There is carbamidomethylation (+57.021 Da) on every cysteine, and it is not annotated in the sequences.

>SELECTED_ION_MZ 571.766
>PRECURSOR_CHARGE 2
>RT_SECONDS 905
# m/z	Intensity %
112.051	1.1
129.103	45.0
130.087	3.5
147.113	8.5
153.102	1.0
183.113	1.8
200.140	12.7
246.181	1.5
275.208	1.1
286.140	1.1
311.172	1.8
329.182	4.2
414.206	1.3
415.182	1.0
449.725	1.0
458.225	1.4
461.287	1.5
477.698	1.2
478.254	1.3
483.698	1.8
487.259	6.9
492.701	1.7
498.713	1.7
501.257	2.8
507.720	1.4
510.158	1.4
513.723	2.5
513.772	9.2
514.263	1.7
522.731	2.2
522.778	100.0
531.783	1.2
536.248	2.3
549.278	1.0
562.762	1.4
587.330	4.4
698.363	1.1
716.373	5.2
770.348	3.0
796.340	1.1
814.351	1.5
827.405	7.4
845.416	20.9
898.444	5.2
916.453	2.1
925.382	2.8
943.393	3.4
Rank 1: AKEEGS(ph)WKK, probability 99%
PTMs: phosphorylation on S6 | Elemental formula: C47H76N13O18P | Calculated monoisotopic mass: 1141.5169 Da | Explained intensity: 84% | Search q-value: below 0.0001 | Taxon: Homo sapiens
What each peak is:
  129.103 y(1)-H2O+
  130.087 y(1)-NH3+
  147.113 y(1)+
  183.113 b(2)-NH3+
  200.140 b(2)+
  275.208 y(2)+
  311.172 b(3)-H2O+
  329.182 b(3)+
  449.725 b(8)-H3PO4++
  458.225 b(4)+
  461.287 y(3)+
  487.259 y(8)-H3PO4++
  498.713 b(8)++
  522.778 precursor-H3PO4++
  536.248 y(8)++
  562.762 precursor-H2O++
  587.330 y(5)-H3PO4+
  716.373 y(6)-H3PO4+
  770.348 b(7)-H3PO4+
  796.340 y(6)-H2O+
  814.351 y(6)+
  845.416 y(7)-H3PO4+
  898.444 b(8)-H3PO4+
  925.382 y(7)-H2O+
  943.393 y(7)+

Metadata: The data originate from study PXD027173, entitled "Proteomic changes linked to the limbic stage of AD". Species of origin: Homo sapiens. Experimental condition: material: brain tissue, entorhinal cortex; clinical group: Alzheimer's disease (Braak stage III-IV); extract: Fe(III)-IMAC phosphopeptide enrichment. Digestion: trypsin. Data were collected with HCD fragmentation on Q Exactive HF.